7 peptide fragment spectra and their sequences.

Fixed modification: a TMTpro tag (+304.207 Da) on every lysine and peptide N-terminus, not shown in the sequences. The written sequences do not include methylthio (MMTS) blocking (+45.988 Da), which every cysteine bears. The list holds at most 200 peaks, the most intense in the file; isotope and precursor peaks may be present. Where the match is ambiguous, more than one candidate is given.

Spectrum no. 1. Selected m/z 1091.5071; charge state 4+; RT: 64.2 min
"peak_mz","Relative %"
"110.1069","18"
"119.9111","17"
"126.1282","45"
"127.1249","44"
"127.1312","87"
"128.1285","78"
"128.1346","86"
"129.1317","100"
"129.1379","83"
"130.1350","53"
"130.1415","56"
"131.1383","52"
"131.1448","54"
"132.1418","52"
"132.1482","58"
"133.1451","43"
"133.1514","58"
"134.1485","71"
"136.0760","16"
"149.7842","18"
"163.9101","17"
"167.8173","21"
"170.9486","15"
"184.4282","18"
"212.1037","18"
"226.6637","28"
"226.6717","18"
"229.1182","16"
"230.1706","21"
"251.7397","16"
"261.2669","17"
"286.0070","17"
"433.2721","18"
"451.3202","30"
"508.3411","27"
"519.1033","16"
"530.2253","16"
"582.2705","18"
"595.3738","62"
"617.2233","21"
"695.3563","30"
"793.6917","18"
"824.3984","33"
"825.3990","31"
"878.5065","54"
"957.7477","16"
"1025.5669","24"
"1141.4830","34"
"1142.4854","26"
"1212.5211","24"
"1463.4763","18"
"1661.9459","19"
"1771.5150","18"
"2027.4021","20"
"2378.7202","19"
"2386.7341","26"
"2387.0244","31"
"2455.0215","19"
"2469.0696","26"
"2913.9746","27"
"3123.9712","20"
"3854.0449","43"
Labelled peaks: 129.13 [reporter] | 127.13 [reporter] | 128.13 [reporter] | 129.14 [reporter] | 128.13 [reporter] | 134.15 [reporter] | 595.37 [y(3)] | 132.15 [reporter] | 133.15 [reporter] | 130.14 [reporter] | 878.51 [y(5)] | 131.14 [reporter] | 130.14 [reporter] | 131.14 [reporter] | 132.14 [reporter] | 126.13 [reporter] | 127.12 [reporter] | 133.15 [reporter] | 1141.48 [b(7)] | 824.40 [b(4)] | 825.40 [b(4) iso1] | 451.32 [y(1)] | 695.36 [b(3)] | 508.34 [y(2)] | 1142.49 [b(7) iso1] | 1212.52 [b(8)] | 1025.57 [y(6)] | 582.27 [b(2)] | 433.27 [b(1)] | 136.08 [immonium Y]
Best candidate: QCLEDSDAGASNEYDSSPAAWNKEDFPWSGK 90%
Molecular formula: C171[13C]21H283N41[15N]6O64S2
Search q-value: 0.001

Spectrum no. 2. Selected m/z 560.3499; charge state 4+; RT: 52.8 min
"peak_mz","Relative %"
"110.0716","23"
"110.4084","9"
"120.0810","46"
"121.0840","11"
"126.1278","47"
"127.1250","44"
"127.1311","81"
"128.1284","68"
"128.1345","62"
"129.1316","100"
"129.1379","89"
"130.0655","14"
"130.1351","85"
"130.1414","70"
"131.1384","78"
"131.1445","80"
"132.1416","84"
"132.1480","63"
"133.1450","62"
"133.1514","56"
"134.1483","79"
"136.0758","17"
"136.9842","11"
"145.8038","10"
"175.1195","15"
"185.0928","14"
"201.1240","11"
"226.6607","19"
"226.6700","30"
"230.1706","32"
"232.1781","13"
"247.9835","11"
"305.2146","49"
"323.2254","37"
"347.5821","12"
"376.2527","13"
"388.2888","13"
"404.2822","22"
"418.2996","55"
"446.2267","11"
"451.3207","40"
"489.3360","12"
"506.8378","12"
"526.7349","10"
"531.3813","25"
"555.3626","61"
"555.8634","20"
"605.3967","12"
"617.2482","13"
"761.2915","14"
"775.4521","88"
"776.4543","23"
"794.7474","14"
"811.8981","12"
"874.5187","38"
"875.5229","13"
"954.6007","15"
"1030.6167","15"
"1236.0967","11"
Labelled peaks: 129.13 [reporter] | 129.14 [reporter] | 775.45 [b(4)] | 130.14 [reporter] | 132.14 [reporter] | 127.13 [reporter] | 131.14 [reporter] | 134.15 [reporter] | 131.14 [reporter] | 130.14 [reporter] | 128.13 [reporter] | 132.15 [reporter] | 128.13 [reporter] | 133.15 [reporter] | 555.36 [y(4)++] | 133.15 [reporter] | 418.30 [b(1)] | 305.21 [intact tag] | 126.13 [reporter] | 127.13 [reporter] | 451.32 [y(1)] | 874.52 [b(5)] | 531.38 [b(2)] | 776.45 [b(4) iso1] | 555.86 [y(4)++ iso1] | 1030.62 [b(7)] | 875.52 [b(5) iso1] | 506.84 [y(3)++]
Best candidate: ILEDVVGVPEKK 99%
Molecular formula: C84[13C]21H179N17[15N]6O28
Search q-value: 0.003

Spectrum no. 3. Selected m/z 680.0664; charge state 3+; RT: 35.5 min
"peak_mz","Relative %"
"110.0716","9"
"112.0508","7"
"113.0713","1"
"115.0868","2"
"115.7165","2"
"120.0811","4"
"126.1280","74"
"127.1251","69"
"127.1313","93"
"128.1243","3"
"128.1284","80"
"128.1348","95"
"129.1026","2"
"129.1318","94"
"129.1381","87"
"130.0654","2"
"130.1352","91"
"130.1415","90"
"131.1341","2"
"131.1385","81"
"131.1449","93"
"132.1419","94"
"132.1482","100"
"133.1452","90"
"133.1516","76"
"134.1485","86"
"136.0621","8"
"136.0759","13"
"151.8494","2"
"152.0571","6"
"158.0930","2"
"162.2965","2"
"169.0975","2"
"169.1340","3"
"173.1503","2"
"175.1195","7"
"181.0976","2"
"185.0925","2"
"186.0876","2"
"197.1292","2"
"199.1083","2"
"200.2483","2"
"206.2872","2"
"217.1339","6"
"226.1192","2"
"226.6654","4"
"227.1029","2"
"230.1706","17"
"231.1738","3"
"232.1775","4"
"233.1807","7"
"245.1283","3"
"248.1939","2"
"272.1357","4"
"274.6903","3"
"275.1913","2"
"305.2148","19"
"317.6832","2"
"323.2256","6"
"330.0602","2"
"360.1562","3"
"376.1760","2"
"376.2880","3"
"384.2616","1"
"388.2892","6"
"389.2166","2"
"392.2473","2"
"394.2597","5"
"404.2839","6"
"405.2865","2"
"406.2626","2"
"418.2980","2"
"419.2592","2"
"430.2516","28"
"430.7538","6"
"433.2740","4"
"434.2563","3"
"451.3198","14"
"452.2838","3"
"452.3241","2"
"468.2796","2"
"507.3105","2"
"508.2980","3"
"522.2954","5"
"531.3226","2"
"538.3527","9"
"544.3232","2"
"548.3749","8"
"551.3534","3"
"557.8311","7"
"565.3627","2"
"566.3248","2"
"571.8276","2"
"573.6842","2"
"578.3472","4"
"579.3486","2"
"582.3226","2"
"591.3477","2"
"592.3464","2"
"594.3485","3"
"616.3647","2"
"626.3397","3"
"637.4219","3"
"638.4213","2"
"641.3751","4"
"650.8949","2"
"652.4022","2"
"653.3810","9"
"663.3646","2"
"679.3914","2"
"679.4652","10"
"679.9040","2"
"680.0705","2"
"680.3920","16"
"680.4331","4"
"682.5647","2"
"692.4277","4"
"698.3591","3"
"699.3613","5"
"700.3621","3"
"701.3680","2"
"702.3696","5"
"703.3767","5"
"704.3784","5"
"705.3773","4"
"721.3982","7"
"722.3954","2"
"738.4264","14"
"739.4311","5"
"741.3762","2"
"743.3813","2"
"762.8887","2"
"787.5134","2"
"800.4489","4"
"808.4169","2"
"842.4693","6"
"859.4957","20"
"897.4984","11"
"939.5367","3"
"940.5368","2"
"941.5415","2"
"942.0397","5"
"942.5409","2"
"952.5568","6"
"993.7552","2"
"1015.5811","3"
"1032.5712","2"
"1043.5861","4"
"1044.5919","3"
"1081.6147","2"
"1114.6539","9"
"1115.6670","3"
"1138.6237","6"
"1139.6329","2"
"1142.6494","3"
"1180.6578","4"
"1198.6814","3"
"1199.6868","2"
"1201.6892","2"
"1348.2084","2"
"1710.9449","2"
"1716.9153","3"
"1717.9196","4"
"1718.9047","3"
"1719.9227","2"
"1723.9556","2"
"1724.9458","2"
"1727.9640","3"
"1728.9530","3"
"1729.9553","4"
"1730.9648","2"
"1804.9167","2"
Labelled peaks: 132.15 [reporter] | 128.13 [reporter] | 129.13 [reporter] | 132.14 [reporter] | 127.13 [reporter] | 131.14 [reporter] | 130.14 [reporter] | 133.15 [reporter] | 130.14 [reporter] | 129.14 [reporter] | 134.15 [reporter] | 131.14 [reporter] | 128.13 [reporter] | 133.15 [reporter] | 126.13 [reporter] | 127.13 [reporter] | 305.21 [intact tag] | 738.43 [y(7)] | 136.08 [immonium Y] | 175.12 [y(1)] | 721.40 [y(7)-NH3] | 952.56 [y(9)] | 1138.62 [y(11)] | 739.43 [y(7) iso1] | 641.38 [y(6)] | 272.14 [y(2)-NH3] | 594.35 [b(5)++] | 128.12 [reporter] | 468.28 [b(1)] | 1139.63 [y(11) iso1] | 650.89 [b(6)++] | 131.13 [reporter] | 680.07 [precursor+++] | 544.32 [y(5)] | 158.09 [y(1)-NH3] | 722.40 [y(7)-NH3 iso1] | 1081.61 [y(10)]
Best candidate: YKGETLPPVGVNR 90%
Molecular formula: C80[13C]14H154N20[15N]4O25
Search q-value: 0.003

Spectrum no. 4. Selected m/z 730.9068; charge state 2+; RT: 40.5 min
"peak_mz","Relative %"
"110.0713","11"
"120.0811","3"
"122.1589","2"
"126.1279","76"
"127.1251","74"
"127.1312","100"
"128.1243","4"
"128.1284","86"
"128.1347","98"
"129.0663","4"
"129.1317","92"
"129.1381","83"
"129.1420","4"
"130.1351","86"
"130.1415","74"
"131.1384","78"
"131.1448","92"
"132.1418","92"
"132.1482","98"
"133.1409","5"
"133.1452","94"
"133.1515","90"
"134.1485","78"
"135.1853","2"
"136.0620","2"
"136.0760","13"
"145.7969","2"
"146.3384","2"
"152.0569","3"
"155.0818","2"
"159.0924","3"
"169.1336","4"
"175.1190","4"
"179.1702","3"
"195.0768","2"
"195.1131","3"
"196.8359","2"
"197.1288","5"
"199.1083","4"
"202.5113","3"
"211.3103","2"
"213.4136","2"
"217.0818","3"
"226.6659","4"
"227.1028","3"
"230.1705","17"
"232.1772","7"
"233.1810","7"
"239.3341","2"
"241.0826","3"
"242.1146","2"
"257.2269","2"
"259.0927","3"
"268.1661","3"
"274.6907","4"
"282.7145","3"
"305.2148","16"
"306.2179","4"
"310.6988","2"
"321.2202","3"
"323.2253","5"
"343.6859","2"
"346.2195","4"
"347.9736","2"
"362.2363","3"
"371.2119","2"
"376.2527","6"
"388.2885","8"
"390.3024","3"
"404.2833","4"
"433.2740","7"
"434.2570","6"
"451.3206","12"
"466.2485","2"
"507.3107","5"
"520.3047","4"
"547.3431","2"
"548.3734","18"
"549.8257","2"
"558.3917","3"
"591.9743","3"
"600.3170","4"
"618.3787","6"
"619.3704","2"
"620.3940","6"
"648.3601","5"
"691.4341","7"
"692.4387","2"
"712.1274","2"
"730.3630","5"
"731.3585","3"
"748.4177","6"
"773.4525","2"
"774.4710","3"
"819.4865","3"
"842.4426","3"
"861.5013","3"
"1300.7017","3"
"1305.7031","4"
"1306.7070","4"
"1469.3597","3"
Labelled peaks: 127.13 [reporter] | 128.13 [reporter] | 132.15 [reporter] | 133.15 [reporter] | 131.14 [reporter] | 132.14 [reporter] | 129.13 [reporter] | 133.15 [reporter] | 128.13 [reporter] | 130.14 [reporter] | 129.14 [reporter] | 134.15 [reporter] | 131.14 [reporter] | 126.13 [reporter] | 130.14 [reporter] | 127.13 [reporter] | 305.21 [intact tag] | 451.32 [y(1)] | 433.27 [b(1)] | 748.42 [b(4)] | 133.14 [reporter] | 600.32 [y(2)] | 520.30 [b(2)] | 306.22 [intact tag iso1] | 128.12 [reporter] | 129.14 [reporter] | 842.44 [y(4)] | 861.50 [b(5)] | 619.37 [b(3)]
Best candidate: QSVELCK 90%
Molecular formula: C50[13C]14H111N11[15N]4O18S2
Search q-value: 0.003

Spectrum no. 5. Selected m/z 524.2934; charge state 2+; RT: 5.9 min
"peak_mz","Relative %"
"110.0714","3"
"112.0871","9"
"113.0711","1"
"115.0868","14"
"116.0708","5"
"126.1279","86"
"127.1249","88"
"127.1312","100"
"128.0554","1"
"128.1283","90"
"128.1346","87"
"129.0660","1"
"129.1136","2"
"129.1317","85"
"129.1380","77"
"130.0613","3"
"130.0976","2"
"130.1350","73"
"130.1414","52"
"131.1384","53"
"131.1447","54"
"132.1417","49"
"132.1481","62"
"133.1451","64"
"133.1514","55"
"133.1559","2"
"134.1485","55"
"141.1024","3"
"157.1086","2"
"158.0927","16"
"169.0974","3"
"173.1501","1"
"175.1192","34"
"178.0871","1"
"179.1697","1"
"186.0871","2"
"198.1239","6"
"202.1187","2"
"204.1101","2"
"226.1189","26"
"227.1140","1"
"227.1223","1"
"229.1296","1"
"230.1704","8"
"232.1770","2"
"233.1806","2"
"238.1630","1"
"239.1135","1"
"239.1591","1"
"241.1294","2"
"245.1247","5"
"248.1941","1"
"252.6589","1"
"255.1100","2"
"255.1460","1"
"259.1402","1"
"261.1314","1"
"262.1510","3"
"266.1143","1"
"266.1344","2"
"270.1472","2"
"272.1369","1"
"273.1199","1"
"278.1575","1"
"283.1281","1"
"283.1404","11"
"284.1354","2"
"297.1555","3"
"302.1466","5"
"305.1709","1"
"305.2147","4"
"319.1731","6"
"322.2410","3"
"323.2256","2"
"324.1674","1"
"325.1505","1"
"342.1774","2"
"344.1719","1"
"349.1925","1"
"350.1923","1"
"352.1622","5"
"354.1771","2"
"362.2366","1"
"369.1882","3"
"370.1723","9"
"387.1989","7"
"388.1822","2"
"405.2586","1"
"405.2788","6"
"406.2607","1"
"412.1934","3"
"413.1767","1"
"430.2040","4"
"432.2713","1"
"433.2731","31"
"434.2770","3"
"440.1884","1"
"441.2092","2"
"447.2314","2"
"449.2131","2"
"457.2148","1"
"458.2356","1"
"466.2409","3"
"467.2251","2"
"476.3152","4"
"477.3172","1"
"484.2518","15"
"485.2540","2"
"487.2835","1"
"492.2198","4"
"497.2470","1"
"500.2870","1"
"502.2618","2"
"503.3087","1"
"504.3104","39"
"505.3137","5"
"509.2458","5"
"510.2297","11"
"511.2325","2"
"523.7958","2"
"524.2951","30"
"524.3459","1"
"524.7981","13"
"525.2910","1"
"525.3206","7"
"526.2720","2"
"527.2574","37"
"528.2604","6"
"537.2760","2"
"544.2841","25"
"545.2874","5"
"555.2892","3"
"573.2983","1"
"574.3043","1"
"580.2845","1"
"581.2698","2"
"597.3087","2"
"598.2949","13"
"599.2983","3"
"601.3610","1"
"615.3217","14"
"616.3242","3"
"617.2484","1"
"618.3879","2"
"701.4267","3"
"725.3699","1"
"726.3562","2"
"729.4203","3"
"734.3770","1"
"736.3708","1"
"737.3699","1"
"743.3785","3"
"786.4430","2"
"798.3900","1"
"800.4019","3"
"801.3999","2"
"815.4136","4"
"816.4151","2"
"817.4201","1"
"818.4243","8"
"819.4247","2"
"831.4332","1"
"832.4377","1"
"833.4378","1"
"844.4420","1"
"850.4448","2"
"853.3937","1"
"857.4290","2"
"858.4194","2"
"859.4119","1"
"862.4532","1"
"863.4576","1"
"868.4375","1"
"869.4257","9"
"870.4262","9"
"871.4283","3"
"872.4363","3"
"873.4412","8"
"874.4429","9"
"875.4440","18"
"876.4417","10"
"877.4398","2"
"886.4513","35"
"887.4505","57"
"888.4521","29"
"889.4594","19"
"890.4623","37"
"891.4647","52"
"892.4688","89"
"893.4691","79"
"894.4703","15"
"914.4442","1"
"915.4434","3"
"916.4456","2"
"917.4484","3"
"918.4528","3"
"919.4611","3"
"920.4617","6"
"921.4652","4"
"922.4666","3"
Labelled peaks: 127.13 [reporter] | 128.13 [reporter] | 127.12 [reporter] | 128.13 [reporter] | 126.13 [reporter] | 129.13 [reporter] | 129.14 [reporter] | 130.14 [reporter] | 133.15 [reporter] | 132.15 [reporter] | 134.15 [reporter] | 133.15 [reporter] | 131.14 [reporter] | 131.14 [reporter] | 130.14 [reporter] | 132.14 [reporter] | 504.31 [b(2)] | 527.26 [y(5)-NH3] | 175.12 [y(1)] | 433.27 [b(1)] | 524.30 [precursor++] | 544.28 [y(5)] | 158.09 [y(1)-NH3] | 615.32 [y(6)] | 598.29 [y(6)-NH3] | 524.80 [precursor++ iso1] | 283.14 [int PQG] | 370.17 [int PQGS] | 112.09 [immonium R-NH3] | 319.17 [y(3)] | 528.26 [y(5)-NH3 iso1] | 405.28 [a(1)] | 302.15 [y(3)-NH3] | 505.31 [b(2) iso1] | 545.29 [y(5) iso1] | 245.12 [y(2)-NH3] | 305.21 [intact tag] | 476.32 [a(2)] | 430.20 [y(4)-NH3] | 599.30 [y(6)-NH3 iso1] | 729.42 [b(4)] | 434.28 [b(1) iso1] | 616.32 [y(6) iso1] | 297.16 [int APQ] | 262.15 [y(2)] | 701.43 [a(4)] | 354.18 [int APQG] | 255.11 [int QGS-H2O] | 526.27 [y(5)-H2O] | 786.44 [b(5)] | 447.23 [y(4)] | 133.16 [reporter] | 597.31 [y(6)-H2O] | 129.11 [immonium R] | 157.11 [y(1)-H2O] | 477.32 [a(2) iso1] | 273.12 [int QGS] | 487.28 [b(2)-NH3] | 601.36 [b(3)]
Best candidate: QAPQGSR 99%
Molecular formula: C37[13C]7H75N13[15N]2O14
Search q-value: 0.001

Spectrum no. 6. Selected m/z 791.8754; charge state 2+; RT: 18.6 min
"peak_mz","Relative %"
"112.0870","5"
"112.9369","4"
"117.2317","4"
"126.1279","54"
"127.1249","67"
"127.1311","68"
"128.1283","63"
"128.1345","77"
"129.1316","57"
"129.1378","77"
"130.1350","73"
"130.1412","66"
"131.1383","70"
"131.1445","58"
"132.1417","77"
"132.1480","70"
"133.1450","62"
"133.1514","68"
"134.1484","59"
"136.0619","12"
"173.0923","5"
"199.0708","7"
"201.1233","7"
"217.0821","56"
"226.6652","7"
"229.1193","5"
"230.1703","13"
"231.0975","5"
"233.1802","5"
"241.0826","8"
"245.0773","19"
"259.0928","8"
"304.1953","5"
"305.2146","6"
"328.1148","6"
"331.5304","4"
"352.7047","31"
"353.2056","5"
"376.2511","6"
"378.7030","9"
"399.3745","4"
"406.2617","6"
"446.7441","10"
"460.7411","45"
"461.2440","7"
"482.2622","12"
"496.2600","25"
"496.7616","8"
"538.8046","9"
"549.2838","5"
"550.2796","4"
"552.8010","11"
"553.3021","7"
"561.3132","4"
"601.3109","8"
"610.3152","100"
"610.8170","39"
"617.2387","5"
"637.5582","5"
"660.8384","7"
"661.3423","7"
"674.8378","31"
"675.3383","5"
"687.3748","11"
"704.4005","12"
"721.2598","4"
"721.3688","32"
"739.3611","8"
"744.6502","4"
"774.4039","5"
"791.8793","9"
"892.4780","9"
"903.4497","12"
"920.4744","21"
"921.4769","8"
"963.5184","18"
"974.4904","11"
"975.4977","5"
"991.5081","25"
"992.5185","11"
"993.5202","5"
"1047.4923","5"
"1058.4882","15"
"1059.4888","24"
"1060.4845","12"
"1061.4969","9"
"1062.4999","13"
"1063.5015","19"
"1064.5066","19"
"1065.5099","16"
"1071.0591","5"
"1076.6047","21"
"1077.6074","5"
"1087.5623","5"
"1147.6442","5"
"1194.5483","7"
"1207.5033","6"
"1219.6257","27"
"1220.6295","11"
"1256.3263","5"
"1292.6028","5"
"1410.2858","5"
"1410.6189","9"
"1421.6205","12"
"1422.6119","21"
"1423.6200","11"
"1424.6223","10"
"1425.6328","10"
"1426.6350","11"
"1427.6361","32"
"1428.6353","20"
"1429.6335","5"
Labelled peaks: 610.32 [b(9)++] | 132.14 [reporter] | 129.14 [reporter] | 128.13 [reporter] | 130.14 [reporter] | 131.14 [reporter] | 132.15 [reporter] | 133.15 [reporter] | 127.13 [reporter] | 127.12 [reporter] | 130.14 [reporter] | 128.13 [reporter] | 133.15 [reporter] | 134.15 [reporter] | 131.14 [reporter] | 129.13 [reporter] | 217.08 [y(2)-H2O] | 126.13 [reporter] | 460.74 [b(6)++] | 610.82 [b(9)++ iso1] | 674.84 [b(10)++] | 1219.63 [b(9)] | 496.26 [b(7)++] | 991.51 [b(7)] | 920.47 [b(6)] | 245.08 [int DE] | 963.52 [a(7)] | 704.40 [b(4)] | 903.45 [b(6)-NH3] | 974.49 [b(7)-NH3] | 552.80 [b(8)++] | 687.37 [b(4)-NH3] | 992.52 [b(7) iso1] | 1220.63 [b(9) iso1] | 791.88 [precursor++] | 892.48 [a(6)] | 241.08 [int EE-H2O] | 739.36 [b(11)++] | 921.48 [b(6) iso1] | 259.09 [int EE] | 496.76 [b(7)++ iso1] | 601.31 [b(9)-H2O++] | 553.30 [b(8)++ iso1] | 461.24 [b(6)++ iso1] | 201.12 [int LD-CO] | 305.21 [intact tag] | 376.25 [b(1)] | 1207.50 [y(11)] | 993.52 [b(7) iso2] | 975.50 [b(7)-NH3 iso1] | 774.40 [b(5)-NH3] | 229.12 [int LD] | 231.10 [int EE-CO] | 1087.56 [b(8)-NH3] | 675.34 [b(10)++ iso1] | 112.09 [immonium R-NH3]
Best candidate: ARGDSEALDEES 99%
Molecular formula: C57[13C]7H104N16[15N]2O28
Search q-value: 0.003

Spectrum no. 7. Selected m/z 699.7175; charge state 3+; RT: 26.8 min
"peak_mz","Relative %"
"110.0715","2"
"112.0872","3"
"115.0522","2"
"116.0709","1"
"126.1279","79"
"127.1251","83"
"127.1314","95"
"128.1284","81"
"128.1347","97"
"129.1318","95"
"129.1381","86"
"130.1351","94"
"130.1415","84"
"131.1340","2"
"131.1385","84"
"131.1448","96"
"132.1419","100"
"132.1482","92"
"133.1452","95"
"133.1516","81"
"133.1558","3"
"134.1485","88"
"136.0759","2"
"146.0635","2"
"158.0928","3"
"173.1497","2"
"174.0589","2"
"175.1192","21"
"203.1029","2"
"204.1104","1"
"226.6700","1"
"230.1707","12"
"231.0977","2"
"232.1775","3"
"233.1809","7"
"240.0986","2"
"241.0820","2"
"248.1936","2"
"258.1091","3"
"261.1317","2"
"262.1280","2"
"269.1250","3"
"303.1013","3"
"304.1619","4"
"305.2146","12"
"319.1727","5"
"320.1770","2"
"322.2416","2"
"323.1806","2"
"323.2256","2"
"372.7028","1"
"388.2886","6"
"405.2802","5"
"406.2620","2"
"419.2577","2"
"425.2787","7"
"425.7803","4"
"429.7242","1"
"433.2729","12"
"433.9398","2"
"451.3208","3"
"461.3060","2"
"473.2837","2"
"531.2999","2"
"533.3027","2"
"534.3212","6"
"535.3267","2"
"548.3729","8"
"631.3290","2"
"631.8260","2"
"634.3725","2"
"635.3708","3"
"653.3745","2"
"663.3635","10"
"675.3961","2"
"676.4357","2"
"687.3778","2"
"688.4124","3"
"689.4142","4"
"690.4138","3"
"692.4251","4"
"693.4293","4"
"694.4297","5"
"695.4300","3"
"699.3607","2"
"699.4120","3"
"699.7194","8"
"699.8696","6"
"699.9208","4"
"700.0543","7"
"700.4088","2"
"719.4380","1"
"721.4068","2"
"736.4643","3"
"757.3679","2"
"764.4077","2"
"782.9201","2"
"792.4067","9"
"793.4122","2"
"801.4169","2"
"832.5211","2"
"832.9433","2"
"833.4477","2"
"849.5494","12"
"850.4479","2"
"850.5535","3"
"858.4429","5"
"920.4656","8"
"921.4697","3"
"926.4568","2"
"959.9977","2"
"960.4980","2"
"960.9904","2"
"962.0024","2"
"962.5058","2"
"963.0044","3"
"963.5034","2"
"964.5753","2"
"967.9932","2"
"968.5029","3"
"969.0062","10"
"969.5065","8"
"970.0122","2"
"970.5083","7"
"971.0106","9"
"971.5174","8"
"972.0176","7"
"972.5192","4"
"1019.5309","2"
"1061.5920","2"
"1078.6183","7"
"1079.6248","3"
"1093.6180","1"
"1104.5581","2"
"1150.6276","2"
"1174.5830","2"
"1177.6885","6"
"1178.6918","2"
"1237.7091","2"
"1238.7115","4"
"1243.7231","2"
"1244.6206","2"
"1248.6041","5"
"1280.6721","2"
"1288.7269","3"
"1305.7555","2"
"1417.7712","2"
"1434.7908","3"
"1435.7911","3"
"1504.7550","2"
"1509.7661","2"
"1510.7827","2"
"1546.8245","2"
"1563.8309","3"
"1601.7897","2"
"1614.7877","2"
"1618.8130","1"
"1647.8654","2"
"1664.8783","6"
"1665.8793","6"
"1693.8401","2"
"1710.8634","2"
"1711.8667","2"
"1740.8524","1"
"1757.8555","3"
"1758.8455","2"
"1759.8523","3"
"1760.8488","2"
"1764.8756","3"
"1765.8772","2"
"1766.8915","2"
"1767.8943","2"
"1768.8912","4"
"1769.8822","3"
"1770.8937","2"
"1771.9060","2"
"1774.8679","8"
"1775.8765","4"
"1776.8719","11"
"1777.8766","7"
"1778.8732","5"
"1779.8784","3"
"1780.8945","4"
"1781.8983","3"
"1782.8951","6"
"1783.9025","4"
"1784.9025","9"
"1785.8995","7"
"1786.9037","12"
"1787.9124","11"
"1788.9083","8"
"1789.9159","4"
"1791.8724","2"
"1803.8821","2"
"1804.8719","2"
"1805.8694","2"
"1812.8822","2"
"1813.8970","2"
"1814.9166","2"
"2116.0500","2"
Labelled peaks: 132.14 [reporter] | 128.13 [reporter] | 131.14 [reporter] | 127.13 [reporter] | 133.15 [reporter] | 129.13 [reporter] | 130.14 [reporter] | 132.15 [reporter] | 134.15 [reporter] | 129.14 [reporter] | 131.14 [reporter] | 130.14 [reporter] | 127.13 [reporter] | 133.15 [reporter] | 128.13 [reporter] | 126.13 [reporter] | 175.12 [y(1)] | 433.27 [b(1)] | 849.55 [y(4)] | 305.21 [intact tag] | 663.36 [b(3)] | 792.41 [b(4)] | 699.72 [precursor+++] | 920.47 [b(5)] | 1078.62 [y(6)] | 425.28 [y(4)++] | 700.05 [precursor+++ iso1] | 1664.88 [y(11)] | 1665.88 [y(11) iso1] | 534.32 [b(2)] | 1177.69 [y(7)] | 405.28 [a(1)] | 1248.60 [b(8)] | 425.78 [y(4)++ iso1] | 304.16 [y(2)] | 1435.79 [y(9) iso1] | 112.09 [immonium R-NH3] | 158.09 [y(1)-NH3] | 1288.73 [y(8)-NH3] | 1434.79 [y(9)] | 921.47 [b(5) iso1] | 1563.83 [y(10)] | 635.37 [a(3)] | 850.55 [y(4) iso1] | 1079.62 [y(6) iso1] | 736.46 [y(3)] | 133.16 [reporter] | 1305.76 [y(8)] | 1061.59 [y(6)-NH3] | 531.30 [y(6)-NH3++] | 131.13 [reporter] | 1178.69 [y(7) iso1] | 832.94 [y(11)++] | 1019.53 [b(6)] | 833.45 [y(11)++ iso1] | 653.37 [y(8)++] | 832.52 [y(4)-NH3] | 1647.87 [y(11)-NH3] | 764.41 [a(4)] | 964.58 [y(5)] | 1417.77 [y(9)-NH3] | 793.41 [b(4) iso1] | 535.33 [b(2) iso1] | 719.44 [y(3)-NH3]
Best candidate: QTEEQVNDLKER 99%
Molecular formula: C76[13C]14H151N21[15N]4O31
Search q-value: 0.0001

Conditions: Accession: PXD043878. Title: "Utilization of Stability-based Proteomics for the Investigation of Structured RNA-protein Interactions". The material is from Homo sapiens. Sample conditions: strain: LNCaP; material: nuclear lysate. The protein sample was treated with trypsin for digestion. Note that the data were acquired on Orbitrap Exploris 480 with HCD fragmentation.